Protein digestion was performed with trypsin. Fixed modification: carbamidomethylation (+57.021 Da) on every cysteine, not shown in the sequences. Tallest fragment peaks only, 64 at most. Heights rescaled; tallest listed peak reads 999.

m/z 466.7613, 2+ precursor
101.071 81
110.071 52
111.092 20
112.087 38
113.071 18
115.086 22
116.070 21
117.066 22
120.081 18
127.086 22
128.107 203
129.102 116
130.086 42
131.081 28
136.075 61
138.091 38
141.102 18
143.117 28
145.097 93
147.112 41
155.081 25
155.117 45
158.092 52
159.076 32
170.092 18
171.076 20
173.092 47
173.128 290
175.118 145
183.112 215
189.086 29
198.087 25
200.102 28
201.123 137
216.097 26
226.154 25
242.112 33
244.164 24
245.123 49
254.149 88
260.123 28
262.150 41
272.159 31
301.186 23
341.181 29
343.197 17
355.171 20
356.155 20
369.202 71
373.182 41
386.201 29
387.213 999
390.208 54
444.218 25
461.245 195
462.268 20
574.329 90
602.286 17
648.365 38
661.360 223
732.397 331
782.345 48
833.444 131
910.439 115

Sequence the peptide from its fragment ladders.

Charge 2+ and m/z 466.7613 put the neutral mass of the precursor at 931.508 Da.

The y ladder begins at 19.018 (water plus a proton) and is read from the C-terminus:
y1 175.118: +156.100 = R
y2 262.150: +87.032 = S
y3 390.208: +128.058 = Q
y4 461.245: +71.037 = A
y5 574.329: +113.084 = L/I
y6 661.360: +87.031 = S
y7 732.397: +71.037 = A
y8 833.444: +101.047 = T
Interval from the last y ion to the full peptide (MH+): 99.07 = V

Stepping through the b ions from the N-terminus, beginning from a proton (1.007):
b2 201.123: +200.116 = a gap that fits L/I + S, or T + V (order open)
b3 272.159: +71.036 = A

We match the spectrum to VTASLAQSR, calculated mass 931.509 Da. The masses do not tell L from I, so that choice is not read from the ladders.

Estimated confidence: 99%
Peak identities:
101.071	Q immonium
112.087	R-NH3 immonium
131.081	internal AS-CO
145.097	internal TA-CO
155.081	internal TA-H2O
158.092	y1-NH3
159.076	internal AS
173.092	internal TA
173.128	a2
175.118	y1
183.112	b2-H2O
198.087	internal QS-H2O
200.102	internal AQ
201.123	b2
216.097	internal QS
242.112	internal TAS-H2O
244.164	a3
245.123	y2-NH3
254.149	b3-H2O
260.123	internal TAS
262.150	y2
272.159	b3
341.181	b4-H2O
343.197	internal ASLA
373.182	y3-NH3
390.208	y3
444.218	y4-NH3
461.245	y4
574.329	y5
661.360	y6
732.397	y7
833.444	y8